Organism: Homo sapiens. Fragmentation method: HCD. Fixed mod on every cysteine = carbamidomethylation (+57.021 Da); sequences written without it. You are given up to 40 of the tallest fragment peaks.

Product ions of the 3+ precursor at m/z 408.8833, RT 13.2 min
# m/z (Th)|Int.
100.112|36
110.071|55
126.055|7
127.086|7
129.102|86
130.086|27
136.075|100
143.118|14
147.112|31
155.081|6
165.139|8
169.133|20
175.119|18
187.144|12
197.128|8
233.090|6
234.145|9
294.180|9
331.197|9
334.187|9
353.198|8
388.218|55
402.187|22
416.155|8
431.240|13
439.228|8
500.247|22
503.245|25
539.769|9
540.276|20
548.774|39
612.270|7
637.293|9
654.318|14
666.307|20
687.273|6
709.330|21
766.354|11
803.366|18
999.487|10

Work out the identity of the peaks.
147.112 y1
234.145 y2
331.197 y3
388.218 y4
503.245 y5
666.307 y6
803.366 y7
402.187 y7^2+
999.487 y9
500.247 y9^2+
548.774 y10^2+
539.769 b10^2+
129.102 y1-H2O
130.086 y1-NH3
127.086 GP-CO internal
155.081 GP internal
169.133 PV-CO internal
197.128 PV internal
294.180 PPV internal
334.187 PVH internal
416.155 HYN(+0.98) internal
431.240 PPVH internal
709.330 PPVHYN(+0.98) internal
110.071 imm H
136.075 imm Y

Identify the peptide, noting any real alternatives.
KPPVHYN(+0.98)GPSK
Certainty: secure

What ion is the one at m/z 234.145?
The signal at m/z 234.145 is annotated y2: the last 2 residues (SK), charge 1+.

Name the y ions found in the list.
y1, y2, y3, y4, y5, y6, y7, y9 and y10.

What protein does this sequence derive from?
Double-stranded RNA-specific adenosine deaminase (ADAR, P55265), residues 433 to 443.

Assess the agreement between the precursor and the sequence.
Error -1.5 ppm vs. calculated m/z 408.8839.